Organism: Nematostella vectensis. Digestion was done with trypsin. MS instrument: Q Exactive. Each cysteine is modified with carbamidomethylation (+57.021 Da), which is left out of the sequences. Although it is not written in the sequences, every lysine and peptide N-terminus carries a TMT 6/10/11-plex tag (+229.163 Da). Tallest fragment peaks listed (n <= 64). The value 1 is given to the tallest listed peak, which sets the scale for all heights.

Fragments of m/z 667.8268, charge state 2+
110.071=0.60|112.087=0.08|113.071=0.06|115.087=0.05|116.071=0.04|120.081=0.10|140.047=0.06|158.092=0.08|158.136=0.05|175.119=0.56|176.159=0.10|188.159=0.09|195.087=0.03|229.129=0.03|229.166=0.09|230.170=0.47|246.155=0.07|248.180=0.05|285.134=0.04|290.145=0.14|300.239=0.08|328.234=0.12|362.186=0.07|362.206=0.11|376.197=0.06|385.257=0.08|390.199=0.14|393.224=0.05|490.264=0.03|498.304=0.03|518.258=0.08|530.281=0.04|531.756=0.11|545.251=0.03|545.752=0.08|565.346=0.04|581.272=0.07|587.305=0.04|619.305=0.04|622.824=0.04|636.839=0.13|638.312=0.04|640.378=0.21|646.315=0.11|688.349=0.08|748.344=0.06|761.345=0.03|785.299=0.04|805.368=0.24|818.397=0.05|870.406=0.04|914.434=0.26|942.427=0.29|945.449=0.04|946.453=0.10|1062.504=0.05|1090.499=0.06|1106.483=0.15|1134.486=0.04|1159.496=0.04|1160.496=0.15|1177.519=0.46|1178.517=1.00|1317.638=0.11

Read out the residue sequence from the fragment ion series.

Converting the precursor at m/z 667.8268 (2+) to neutral mass gives 1333.639 Da.

y-ion series, C-terminus onward, starting at 19.018 (water plus a proton):
y1 175.119: +156.101 = R
y2 246.155: +71.036 = A
y3 393.224: +147.069 = F
y4 530.281: +137.057 = H
y5 587.305: +57.024 = G
y6 688.349: +101.044 = T
y8 945.449: +257.100 = maybe A + W, or C(+57.02) + P, or E + Q; order not shown
Remaining mass between the last y ion and MH+: 389.20 = C(+57.02) with the terminal +229.16

b series, N-terminal end first, starting from the mass of a proton (1.007):
b1 390.199: +389.192 = C(+57.02) with the terminal +229.16
b2 518.258: +128.059 = Q
b4 748.344: +230.086 = maybe E + T; order not shown
b5 805.368: +57.024 = G
b6 942.427: +137.059 = H
Delta mass, final b ion to full peptide (MH+ minus water): 374.21 = a stretch that the mass alone does not identify

Joining the ladders at b 518.258 and y 688.349: 129.05 = possibly E

Reading, N- to C-terminus: CQ(129.05 Da)TGHFAR (unresolved stretches are given as masses).

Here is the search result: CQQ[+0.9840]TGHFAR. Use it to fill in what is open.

129.05 = Q[+0.9840] (calculated 129.043)
The peptide's calculated mass is 1333.640 Da.

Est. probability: 0.95
Peaks accounted for: 175.119 (y1 +R) | 246.155 (y2 +A) | 393.224 (y3 +F) | 530.281 (y4 +H) | 587.305 (y5 +G) | 688.349 (y6 +T) | 945.449 (y8 +QQ[+0.9840]) | 390.199 (b1 +C) | 518.258 (b2 +Q) | 748.344 (b4 +Q[+0.9840]T) | 805.368 (b5 +G) | 942.427 (b6 +H) | 545.251 (b7^2+ +F) | 158.092 (y1-17) | 229.129 (y2-17) | 376.197 (y3-17) | 362.206 (a1) | 490.264 (a2) | 619.305 (a3) | 914.434 (a6) | 110.071 (immonium H) | 112.087 (immonium R-17) | 120.081 (immonium F) | 230.170 (whole tag)